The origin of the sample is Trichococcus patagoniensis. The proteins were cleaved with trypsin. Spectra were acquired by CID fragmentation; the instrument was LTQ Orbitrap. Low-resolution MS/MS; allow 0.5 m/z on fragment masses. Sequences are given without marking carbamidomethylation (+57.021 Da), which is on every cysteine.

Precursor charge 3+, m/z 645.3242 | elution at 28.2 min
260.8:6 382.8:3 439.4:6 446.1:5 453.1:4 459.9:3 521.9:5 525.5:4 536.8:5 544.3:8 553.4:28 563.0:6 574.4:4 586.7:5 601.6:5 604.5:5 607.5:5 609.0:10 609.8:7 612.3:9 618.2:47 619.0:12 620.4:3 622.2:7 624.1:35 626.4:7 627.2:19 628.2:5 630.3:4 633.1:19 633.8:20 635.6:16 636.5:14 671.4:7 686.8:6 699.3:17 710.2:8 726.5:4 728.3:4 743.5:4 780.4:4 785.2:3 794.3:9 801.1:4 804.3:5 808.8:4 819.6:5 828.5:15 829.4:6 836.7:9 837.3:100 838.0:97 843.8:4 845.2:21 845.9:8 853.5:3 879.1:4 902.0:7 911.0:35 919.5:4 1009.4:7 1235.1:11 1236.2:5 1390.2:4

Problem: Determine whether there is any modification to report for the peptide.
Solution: The answer is yes: oxidation on M2.

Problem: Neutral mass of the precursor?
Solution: With 1.00728 as the proton mass, (m/z − 1.00728) × 3 = 1932.951 Da.

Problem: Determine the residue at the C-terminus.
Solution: Residue: lysine (K).

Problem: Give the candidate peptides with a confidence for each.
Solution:
#1 LM[Oxidation]STIHPEGNQFMIATK | 99%

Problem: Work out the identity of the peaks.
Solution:
ion	m/z
y5+	563.0
y6+	710.2
y9+	1009.4
y11+	1235.1
y11++	618.2
y14++	794.3
y15++	837.3
y16++	911.0
b2+	260.8
b6+	699.3
b15++	843.8
y11-H2O++	609.0
y15-H2O++ or y15-NH3++	828.5
y11+ iso1	1236.2

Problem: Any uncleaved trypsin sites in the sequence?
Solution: There are none.

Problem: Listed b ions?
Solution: b2, b6 and b15.

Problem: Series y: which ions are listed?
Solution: y5, y6, y9, y11, y14, y15 and y16.